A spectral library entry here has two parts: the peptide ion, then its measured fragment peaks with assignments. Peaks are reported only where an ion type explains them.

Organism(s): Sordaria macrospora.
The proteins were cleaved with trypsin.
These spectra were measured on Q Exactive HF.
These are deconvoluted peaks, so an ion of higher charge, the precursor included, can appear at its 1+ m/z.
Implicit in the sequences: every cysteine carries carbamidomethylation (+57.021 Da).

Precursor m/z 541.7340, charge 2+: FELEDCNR
84.045|62[immonium E-H2O]  86.097|395[immonium L/I]  102.055|71[immonium E]  120.081|999[immonium F]  175.119|95[y1]  249.123|518[a2]  277.119|261[b2]  449.191|56[y3]  693.253|50[y5]  806.344|246[y6]
Estimated probability: 0.95